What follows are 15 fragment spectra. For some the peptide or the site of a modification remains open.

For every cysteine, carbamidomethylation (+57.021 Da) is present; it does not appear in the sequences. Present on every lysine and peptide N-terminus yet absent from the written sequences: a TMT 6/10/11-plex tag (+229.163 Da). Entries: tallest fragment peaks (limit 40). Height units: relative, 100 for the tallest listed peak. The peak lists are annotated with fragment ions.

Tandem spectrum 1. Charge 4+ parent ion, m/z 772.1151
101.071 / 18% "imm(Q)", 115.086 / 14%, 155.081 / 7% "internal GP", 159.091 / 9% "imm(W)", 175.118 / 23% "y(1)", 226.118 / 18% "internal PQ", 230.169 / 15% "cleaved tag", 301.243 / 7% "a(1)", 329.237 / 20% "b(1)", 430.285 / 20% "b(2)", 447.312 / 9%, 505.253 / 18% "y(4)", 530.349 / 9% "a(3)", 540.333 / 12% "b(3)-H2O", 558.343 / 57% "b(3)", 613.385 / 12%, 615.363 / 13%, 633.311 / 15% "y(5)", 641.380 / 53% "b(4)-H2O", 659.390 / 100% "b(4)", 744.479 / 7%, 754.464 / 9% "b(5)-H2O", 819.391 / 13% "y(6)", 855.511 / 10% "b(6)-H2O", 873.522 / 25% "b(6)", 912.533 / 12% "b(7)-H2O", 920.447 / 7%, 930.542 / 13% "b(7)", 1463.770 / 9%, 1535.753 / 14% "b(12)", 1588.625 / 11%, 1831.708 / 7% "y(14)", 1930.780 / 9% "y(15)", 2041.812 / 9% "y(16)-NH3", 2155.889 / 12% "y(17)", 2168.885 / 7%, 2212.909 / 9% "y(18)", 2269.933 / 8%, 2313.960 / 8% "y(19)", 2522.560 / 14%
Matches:
1. VTQTLTGPQVQDINECNTWQGLCR and a calcium ion in place of two protons (+37.947 Da), position not fixed by the fragments: fairly confident, 90%
Protein match: Uncharacterized protein (NEMVEDRAFT_v1g224395, A7TA59); Position in protein: 126-149; Precursor neutral mass: 3084.431 Da

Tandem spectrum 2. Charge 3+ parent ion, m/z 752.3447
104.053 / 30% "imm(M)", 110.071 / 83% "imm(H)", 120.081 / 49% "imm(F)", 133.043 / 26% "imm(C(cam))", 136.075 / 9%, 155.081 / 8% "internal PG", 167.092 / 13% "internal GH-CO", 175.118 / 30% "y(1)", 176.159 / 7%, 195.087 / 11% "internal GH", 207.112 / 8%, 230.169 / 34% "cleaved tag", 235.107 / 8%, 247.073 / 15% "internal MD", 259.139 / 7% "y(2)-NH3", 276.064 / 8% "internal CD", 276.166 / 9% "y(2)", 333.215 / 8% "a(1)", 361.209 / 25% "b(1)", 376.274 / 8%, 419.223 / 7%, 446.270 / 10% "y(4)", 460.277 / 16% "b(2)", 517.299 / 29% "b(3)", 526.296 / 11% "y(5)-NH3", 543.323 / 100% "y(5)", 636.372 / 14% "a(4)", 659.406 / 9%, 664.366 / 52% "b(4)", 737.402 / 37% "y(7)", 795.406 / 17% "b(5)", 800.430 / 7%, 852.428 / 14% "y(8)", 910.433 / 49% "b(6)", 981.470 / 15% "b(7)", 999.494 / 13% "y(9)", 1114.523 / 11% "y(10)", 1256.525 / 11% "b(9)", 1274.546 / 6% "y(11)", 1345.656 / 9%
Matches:
1. MVGFMDACDFDGHPGITR: confident, 99%
Protein match: Kazal-like domain-containing protein (NEMVEDRAFT_v1g238351, A7RHQ6); Position in protein: 174-191; Precursor neutral mass: 2254.012 Da; Specificity: one end was not made by the enzyme; Stretches of unproven order: G12-H13, G15-I16

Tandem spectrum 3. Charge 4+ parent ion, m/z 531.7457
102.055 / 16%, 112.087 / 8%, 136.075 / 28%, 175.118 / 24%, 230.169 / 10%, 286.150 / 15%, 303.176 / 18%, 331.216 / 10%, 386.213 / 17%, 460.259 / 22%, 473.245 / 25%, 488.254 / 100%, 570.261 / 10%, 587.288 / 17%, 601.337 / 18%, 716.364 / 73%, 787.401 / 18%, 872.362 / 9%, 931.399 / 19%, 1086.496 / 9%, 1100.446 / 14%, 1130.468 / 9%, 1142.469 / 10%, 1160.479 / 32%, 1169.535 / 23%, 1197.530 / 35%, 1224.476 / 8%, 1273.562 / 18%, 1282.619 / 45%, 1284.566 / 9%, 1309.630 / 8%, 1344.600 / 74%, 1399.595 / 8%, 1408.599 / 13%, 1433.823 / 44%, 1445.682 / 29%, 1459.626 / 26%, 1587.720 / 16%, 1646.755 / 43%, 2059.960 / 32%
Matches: no reliable match
Precursor neutral mass: 2122.954 Da

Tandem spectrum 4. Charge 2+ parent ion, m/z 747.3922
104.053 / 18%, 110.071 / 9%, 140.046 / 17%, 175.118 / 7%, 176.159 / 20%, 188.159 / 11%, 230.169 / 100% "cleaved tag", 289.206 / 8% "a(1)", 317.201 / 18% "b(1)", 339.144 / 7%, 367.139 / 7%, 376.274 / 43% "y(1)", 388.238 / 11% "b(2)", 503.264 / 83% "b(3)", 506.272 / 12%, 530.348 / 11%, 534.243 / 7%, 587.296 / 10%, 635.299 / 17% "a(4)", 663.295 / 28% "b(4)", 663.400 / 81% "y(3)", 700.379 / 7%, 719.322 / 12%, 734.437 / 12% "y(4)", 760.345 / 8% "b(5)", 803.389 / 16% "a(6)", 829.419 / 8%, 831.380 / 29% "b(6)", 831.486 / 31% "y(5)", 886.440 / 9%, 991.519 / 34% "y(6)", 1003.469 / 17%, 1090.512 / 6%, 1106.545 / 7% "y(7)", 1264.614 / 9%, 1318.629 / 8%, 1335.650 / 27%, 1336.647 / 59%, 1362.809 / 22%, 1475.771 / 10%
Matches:
1. SADCPAPW(+3.99)K: fairly confident, 90%
Protein match: WAP domain-containing protein (NEMVEDRAFT_v1g113727, A7SCV5); Position in protein: 166-174; Precursor neutral mass: 1492.770 Da; Stretches of unproven order: P7-W8

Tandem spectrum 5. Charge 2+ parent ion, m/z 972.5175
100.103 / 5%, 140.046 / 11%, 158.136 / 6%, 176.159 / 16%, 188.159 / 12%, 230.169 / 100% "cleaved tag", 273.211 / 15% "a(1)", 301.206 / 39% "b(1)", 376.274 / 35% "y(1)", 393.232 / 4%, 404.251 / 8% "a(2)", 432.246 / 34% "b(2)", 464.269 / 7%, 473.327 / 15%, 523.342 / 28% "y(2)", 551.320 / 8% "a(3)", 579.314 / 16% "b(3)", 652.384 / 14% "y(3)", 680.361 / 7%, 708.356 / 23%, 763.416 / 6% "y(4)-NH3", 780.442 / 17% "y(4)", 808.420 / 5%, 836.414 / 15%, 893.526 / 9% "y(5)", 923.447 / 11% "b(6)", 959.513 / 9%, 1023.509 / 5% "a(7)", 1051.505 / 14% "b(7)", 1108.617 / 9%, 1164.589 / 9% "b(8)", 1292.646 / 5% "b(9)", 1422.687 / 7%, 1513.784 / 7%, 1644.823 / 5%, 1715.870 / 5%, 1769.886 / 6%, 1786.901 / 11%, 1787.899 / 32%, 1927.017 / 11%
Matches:
1. AMFDQTQIQEFK: confident, 99%
Precursor neutral mass: 1943.020 Da; Specificity: one end was not made by the enzyme; Stretches of unproven order: D4-T6

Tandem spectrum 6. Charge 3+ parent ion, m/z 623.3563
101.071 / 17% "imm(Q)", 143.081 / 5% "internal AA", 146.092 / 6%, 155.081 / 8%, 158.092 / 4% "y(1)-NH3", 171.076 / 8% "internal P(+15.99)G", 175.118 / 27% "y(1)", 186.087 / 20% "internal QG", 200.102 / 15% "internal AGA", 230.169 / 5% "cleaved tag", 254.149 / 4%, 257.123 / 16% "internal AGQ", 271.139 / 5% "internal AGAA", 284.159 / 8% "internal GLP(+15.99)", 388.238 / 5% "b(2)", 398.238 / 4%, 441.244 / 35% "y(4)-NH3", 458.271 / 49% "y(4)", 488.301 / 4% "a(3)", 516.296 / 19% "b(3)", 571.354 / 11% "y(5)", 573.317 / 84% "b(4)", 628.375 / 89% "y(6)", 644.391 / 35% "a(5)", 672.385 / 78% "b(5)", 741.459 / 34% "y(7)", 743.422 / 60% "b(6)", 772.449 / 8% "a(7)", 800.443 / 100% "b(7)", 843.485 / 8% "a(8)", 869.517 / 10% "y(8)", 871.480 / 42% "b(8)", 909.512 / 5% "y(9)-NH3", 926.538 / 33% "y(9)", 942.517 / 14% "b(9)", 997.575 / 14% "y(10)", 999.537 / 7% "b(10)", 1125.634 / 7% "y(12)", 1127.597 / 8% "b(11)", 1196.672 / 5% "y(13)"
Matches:
1. GTQGVAGAAGQIGLP(+15.99)GLR: leaning, 70%
Precursor neutral mass: 1867.047 Da

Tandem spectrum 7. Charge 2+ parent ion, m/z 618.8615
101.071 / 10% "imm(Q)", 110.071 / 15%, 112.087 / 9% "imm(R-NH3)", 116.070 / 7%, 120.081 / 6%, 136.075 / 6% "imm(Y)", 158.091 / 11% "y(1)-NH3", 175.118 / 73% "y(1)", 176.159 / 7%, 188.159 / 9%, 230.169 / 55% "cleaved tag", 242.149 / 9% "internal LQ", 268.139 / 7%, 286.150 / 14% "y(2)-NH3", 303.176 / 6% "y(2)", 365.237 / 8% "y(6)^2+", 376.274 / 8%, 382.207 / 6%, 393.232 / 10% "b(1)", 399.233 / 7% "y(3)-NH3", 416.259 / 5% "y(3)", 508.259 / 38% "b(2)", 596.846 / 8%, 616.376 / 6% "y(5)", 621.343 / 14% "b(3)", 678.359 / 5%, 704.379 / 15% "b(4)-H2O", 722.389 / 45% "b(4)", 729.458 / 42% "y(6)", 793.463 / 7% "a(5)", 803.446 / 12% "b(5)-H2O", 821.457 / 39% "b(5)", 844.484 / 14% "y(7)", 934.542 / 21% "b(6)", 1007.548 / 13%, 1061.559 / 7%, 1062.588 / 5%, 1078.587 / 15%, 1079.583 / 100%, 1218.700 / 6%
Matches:
1. YDLTVLQR: confident, 99%
Precursor neutral mass: 1235.708 Da; Stretches of unproven order: none

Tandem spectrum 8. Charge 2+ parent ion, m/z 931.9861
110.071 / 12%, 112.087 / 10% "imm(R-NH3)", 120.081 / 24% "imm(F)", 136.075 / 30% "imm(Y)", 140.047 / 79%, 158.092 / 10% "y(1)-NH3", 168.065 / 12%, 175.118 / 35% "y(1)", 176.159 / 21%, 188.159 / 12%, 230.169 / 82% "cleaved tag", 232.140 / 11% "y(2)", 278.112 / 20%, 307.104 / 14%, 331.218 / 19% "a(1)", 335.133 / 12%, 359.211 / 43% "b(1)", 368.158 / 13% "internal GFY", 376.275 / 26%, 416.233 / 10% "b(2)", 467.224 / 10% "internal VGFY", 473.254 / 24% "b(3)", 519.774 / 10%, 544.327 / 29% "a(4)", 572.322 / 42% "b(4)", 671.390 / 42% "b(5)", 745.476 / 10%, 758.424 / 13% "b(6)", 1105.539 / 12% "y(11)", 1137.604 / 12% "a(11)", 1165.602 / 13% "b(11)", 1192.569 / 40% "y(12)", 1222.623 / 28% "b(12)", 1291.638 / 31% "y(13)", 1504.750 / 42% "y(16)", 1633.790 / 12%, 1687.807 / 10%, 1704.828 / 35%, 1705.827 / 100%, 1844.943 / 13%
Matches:
1. EGGVVSGN(-17.03)GPVGFYVGR: leaning, 70%
Precursor neutral mass: 1861.958 Da

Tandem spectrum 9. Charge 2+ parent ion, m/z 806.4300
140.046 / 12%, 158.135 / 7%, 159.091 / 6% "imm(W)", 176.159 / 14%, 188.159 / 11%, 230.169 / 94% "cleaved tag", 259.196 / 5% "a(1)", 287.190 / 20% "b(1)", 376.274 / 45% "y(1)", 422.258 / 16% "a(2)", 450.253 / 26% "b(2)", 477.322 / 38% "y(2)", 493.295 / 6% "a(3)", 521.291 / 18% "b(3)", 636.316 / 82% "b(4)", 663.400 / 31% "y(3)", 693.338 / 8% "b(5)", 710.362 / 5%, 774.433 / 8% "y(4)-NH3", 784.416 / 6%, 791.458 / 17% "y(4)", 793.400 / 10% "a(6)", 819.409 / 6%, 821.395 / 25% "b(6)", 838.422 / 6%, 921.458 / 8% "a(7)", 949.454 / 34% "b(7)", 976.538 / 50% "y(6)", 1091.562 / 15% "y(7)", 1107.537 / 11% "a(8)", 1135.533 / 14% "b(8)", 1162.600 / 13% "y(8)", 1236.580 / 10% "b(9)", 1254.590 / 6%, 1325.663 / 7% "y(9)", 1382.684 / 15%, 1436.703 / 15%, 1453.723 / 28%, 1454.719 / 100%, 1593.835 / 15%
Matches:
1. GYAN(+0.98)GQQWTK: confident, 99%
Protein match: VWFC domain-containing protein (NEMVEDRAFT_v1g244261, A7SC95); Precursor neutral mass: 1610.845 Da; Stretches of unproven order: none

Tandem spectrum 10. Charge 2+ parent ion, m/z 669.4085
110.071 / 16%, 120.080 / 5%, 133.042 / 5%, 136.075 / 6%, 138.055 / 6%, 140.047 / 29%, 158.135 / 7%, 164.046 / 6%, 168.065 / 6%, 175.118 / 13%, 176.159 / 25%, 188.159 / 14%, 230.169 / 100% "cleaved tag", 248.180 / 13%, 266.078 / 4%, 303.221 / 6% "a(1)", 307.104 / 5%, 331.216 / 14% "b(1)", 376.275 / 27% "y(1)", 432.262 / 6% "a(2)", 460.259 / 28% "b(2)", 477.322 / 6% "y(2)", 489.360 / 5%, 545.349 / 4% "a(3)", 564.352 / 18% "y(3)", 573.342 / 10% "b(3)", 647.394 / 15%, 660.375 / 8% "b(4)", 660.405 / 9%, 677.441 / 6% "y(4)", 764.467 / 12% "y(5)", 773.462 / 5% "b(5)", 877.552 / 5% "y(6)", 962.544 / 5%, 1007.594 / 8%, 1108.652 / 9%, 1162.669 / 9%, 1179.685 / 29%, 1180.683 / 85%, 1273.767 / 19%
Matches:
1. TEISISTK isolated at M+1: confident, 99%
Protein match: ADF-H domain-containing protein (NEMVEDRAFT_v1g181605, A7RT59); Position in protein: 165-172; Precursor neutral mass: 1336.802 Da (M+1 peak); Stretches of unproven order: none

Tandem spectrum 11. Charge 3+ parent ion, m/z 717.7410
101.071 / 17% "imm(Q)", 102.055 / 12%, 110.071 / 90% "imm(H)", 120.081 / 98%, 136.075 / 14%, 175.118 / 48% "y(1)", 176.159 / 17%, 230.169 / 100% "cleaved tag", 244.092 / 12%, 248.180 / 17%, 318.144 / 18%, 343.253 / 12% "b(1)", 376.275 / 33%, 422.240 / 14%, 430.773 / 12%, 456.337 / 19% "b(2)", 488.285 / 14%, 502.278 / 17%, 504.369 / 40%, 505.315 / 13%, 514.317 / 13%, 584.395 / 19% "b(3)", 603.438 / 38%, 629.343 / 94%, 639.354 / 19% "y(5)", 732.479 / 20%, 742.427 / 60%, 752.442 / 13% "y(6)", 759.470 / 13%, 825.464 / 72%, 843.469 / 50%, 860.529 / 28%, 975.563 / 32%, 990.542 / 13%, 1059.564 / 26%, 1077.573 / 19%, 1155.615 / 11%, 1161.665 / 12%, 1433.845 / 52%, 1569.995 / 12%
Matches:
1. IIQANQGASN(+0.98)GIIHVIDR isolated at M+2: doubtful, 30%
2. IIQANQGASNGIIHVIDR isolated at M+3: doubtful, 30%
3. IIQAN(+0.98)QGASNGIIHVIDR isolated at M+2: doubtful, 15%
Precursor neutral mass: 2150.201 Da (M+2 peak)

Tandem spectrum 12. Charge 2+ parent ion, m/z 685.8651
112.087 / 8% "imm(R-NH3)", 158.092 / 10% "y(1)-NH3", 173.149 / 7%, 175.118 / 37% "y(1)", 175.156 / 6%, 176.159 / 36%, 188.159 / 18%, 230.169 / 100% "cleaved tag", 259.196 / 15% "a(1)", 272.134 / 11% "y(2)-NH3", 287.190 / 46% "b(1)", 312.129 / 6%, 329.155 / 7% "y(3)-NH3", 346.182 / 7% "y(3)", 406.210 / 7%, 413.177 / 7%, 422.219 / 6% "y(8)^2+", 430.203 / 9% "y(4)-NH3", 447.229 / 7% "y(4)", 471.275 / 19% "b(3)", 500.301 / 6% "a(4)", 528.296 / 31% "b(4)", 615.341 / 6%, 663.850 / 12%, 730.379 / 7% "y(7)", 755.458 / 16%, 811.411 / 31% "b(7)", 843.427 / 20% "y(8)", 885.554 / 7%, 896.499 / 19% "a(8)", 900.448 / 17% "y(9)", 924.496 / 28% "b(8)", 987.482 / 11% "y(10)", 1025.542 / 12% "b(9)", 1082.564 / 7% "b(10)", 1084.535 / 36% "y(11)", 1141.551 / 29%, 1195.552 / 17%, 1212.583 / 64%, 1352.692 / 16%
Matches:
1. GPSGP(+15.99)P(+15.99)GITGNR: leaning, 75%
Precursor neutral mass: 1369.716 Da

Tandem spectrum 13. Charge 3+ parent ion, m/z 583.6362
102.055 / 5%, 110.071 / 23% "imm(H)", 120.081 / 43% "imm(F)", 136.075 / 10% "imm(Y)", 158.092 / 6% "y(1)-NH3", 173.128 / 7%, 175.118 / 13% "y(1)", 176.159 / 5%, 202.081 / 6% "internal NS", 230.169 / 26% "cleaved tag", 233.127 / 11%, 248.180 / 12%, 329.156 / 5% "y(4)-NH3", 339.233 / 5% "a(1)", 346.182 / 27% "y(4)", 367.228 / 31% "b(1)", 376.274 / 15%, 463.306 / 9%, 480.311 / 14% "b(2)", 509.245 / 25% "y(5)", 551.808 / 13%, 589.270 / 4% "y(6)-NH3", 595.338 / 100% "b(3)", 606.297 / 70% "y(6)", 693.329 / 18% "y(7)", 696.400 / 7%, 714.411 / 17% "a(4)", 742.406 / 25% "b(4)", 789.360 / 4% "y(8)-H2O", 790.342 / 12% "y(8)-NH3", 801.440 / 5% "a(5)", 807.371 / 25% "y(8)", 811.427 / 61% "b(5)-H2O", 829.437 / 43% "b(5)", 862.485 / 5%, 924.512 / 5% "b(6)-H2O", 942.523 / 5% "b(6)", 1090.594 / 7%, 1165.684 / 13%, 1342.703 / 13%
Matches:
1. HIDFSLNSPYGGGR: confident, 99%
Precursor neutral mass: 1747.887 Da; Stretches of unproven order: none

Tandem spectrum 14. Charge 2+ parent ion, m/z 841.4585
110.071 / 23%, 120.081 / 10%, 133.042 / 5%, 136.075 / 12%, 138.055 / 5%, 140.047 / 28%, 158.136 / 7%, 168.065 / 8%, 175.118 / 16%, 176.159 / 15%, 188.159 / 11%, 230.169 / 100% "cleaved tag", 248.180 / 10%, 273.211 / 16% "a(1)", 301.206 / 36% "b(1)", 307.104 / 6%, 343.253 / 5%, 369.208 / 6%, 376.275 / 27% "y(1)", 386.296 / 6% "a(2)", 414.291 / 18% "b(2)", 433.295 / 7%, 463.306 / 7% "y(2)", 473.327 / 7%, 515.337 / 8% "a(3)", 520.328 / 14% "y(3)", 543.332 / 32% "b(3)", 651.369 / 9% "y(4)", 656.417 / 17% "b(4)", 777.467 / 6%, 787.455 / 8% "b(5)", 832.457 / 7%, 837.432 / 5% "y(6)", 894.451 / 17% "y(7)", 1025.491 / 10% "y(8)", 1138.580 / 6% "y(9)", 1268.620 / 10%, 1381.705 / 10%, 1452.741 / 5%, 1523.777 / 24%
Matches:
1. AIELMGGEMGSK isolated at M+1: confident, 99%
Protein match: fumarate hydratase (NEMVEDRAFT_v1g237597, A7SYK1); Position in protein: 149-160; Precursor neutral mass: 1680.902 Da (M+1 peak); Stretches of unproven order: G7-E8

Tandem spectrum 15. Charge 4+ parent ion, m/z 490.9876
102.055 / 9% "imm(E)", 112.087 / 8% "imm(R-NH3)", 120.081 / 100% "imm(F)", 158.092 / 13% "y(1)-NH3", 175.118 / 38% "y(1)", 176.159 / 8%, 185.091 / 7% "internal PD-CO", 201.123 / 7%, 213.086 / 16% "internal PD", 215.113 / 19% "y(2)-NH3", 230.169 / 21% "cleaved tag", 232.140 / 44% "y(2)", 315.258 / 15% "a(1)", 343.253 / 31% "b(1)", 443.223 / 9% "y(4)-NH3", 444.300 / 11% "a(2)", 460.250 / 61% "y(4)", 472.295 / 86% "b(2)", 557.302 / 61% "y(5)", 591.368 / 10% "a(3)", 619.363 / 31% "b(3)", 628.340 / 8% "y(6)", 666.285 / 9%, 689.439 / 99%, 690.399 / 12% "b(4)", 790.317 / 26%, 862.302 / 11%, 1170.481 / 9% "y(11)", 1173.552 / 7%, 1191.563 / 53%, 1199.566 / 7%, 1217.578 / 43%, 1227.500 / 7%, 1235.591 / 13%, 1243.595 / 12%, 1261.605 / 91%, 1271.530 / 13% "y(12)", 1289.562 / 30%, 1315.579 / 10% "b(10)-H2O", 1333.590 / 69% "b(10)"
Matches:
1. IEFATFQGGDAPDIGR, carrying a calcium ion in place of two protons (+37.947 Da) at an undetermined site: fairly confident, 90%
Protein match: VWFA domain-containing protein (NEMVEDRAFT_v1g226014, A8DWJ1); Position in protein: 117-132; Precursor neutral mass: 1959.921 Da

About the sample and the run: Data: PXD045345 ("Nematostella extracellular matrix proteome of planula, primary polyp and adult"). Biological source: Nematostella vectensis. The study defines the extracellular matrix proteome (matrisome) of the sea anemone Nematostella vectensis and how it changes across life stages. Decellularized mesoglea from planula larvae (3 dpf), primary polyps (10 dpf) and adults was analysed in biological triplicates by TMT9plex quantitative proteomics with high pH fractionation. The protease here was trypsin. These spectra were measured on Q Exactive.